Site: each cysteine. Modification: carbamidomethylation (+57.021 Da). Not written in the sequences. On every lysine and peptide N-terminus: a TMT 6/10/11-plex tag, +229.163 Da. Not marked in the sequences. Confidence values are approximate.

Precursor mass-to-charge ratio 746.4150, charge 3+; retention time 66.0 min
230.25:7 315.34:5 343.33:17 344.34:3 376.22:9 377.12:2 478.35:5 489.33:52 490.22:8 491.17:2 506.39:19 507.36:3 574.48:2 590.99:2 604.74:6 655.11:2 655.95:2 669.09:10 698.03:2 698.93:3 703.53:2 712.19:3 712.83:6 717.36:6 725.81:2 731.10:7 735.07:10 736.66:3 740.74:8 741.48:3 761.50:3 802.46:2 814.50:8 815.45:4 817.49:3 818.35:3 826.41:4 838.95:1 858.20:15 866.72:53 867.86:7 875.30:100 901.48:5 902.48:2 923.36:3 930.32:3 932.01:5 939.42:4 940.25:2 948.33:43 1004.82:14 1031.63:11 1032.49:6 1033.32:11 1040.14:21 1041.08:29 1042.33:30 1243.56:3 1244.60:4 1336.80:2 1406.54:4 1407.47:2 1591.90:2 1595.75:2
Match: no peptide assigned
Measured neutral mass: 2236.223 Da

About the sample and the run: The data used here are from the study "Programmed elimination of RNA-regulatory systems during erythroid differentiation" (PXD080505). Organisms in this study: Homo sapiens and Mus musculus. The study asks how the CTLH (GID) ubiquitin ligase complex, directed by YPEL5, eliminates RNA-regulatory proteins during late erythropoiesis. These runs are the 12 basic reversed-phase fractions of one TMT-multiplexed proteomics experiment on sorted blood reticulocytes, apparently comparing mice deficient in UBE2H or MAEA (CTLH pathway components) with controls. The sample: material: sorted blood reticulocytes; method: TMT multiplexed, SPS-MS3 with FAIMS; fraction: BPRP fraction 02. The digestion used trypsin. Peptides were fragmented with CID. Fragments were measured at unit resolution, so match them within 0.5 m/z.